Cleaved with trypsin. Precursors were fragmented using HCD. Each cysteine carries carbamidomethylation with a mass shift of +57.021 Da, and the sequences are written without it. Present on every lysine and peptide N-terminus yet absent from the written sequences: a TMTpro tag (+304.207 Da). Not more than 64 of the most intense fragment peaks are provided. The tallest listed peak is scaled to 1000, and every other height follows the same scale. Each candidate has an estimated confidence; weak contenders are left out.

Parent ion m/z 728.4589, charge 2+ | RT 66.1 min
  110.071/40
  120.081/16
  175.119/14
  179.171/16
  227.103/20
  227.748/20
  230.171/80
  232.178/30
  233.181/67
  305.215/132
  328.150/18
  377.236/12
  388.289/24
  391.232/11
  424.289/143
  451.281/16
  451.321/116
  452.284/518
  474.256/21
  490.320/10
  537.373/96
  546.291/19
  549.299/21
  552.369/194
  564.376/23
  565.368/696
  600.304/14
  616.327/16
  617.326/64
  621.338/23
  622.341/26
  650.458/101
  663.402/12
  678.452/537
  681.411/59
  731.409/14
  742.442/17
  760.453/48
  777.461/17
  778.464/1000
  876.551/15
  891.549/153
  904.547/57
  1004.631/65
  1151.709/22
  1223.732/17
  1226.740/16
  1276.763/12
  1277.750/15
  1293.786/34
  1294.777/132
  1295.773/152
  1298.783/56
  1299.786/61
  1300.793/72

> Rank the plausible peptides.
FLLPETK (secure, 99%)

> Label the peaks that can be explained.
451.321 is y1; 552.369 is y2; 681.411 is y3; 778.464 is y4; 891.549 is y5; 1004.631 is y6; 452.284 is b1; 565.368 is b2; 678.452 is b3; 904.547 is b5; 663.402 is y3-H2O; 760.453 is y4-H2O; 424.289 is a1; 537.373 is a2; 650.458 is a3; 876.551 is a5; 227.103 is int(PE); 328.150 is int(PET); 120.081 is Imm-F; 305.215 is cleaved tag

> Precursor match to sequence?
m/z calculated: 728.4570. Resulting error: +2.6 ppm.

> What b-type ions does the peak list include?
b1, b2, b3 and b5.